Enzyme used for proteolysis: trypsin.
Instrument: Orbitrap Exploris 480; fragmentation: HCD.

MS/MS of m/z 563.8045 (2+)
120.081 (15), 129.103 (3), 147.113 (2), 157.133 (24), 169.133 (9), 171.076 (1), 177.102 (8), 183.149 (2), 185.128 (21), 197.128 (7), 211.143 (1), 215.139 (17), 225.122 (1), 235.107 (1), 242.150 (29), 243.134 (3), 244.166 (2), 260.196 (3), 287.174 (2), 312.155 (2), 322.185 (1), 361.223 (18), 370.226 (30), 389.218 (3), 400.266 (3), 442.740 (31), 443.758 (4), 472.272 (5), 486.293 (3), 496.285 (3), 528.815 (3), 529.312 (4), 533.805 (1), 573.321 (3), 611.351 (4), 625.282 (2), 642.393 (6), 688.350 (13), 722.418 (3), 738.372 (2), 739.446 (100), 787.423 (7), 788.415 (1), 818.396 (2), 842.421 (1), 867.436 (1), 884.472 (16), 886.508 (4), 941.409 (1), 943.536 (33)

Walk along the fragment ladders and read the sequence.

The precursor is at m/z 563.8045, its charge is 2+, and its neutral mass is 1125.594 Da.

Here is the y series, read from the C-terminus and starting from water plus a proton (19.018):
y1 147.113: +128.095 = K
y2 260.196: +113.083 = L/I
y4 486.293: +226.097 = a gap that may be E + P (this step gives no order)
y5 573.321: +87.028 = S
y6 688.350: +115.029 = D
y7 787.423: +99.073 = V
y8 884.472: +97.049 = P
Spacing between the final y ion and MH+: 242.13 = a gap that may be E + L/I, or K + N (this step gives no order)

b ladder as read from the N-terminus, with a proton (1.007) as the base:
b2 243.134: +242.127 = a gap that may be E + L/I, or K + N (this step gives no order)
b? 738.372: +495.238 = a gap (residues unknown)
End of the b ladder to MH+ - H2O: 370.22 = a gap (residues unknown)

The complement of y 486.293 lies 97.06 from b 738.372: P
The complement of y 260.196 lies 129.04 from b 738.372: E

Result: (242.127 Da)PVDSPELK, incomplete where a mass is shown. L stands for leucine or isoleucine, which have the same mass.

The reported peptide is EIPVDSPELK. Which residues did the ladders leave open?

- EI: calculated 242.127, observed 242.127
The whole peptide comes to 1125.592 Da, against 1125.594 measured.

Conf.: almost certain
Assignments:
- y1-18, 129.103
- y1, 147.113
- a2, 215.139
- b2-18, 225.122
- b2, 243.134
- y2, 260.196
- internal PVD, 312.155
- y8^2+, 442.740
- y4, 486.293
- y5, 573.321
- internal PVDSPE, 625.282
- y6, 688.350
- b7, 738.372
- y7, 787.423
- y8-17, 867.436
- y8, 884.472